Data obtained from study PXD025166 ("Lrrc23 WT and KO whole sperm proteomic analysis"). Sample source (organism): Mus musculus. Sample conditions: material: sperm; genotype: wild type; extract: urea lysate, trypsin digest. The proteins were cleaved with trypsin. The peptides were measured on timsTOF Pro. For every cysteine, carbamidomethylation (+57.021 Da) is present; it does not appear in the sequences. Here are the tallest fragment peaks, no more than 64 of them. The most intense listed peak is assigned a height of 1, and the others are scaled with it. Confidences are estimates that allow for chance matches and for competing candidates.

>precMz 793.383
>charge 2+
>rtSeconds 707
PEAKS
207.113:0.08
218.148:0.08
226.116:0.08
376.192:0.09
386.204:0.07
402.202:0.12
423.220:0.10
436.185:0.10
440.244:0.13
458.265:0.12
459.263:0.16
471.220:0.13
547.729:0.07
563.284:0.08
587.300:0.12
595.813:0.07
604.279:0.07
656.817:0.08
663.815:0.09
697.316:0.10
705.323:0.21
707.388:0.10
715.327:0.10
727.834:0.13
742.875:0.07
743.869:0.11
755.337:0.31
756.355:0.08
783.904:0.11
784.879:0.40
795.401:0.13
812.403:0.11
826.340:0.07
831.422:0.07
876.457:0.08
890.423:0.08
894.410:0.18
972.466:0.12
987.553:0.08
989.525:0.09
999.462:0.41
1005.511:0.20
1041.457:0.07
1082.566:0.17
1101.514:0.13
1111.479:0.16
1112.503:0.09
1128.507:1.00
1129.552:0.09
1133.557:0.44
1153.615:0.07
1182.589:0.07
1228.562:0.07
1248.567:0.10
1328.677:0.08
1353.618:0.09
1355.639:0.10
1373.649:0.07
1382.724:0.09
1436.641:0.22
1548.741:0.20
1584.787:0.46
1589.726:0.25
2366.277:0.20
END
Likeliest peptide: SFSNYRPFEPQTL [99%]
Calculated monoisotopic mass: 1584.7573 Da; Intensity explained: 43%; Bond coverage: 6 of 12; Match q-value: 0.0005; Protein match: Selenide, water dikinase 2 (Sephs2, P97364); Position in protein: 34-46; Taxon: Mus musculus; Specificity: one end was not made by the enzyme
Identified fragments:
- 458.265: y4+
- 587.300: y5+
- 831.422: y7+
- 436.185: b4+
- 755.337: b6+
- 999.462: b8+
- 1128.507: b9+
- 1353.618: b11+
- 727.834: b12++
- 440.244: y4-H2O+
- 1133.557: y9-NH3+
- 1111.479: b9-NH3+
- 604.279: b10-H2O++
- 1436.641: b12-H2O+
- 207.113: a2+
- 784.879: p-NH3++
- 226.116: internal PQ
- 471.220: internal PFEP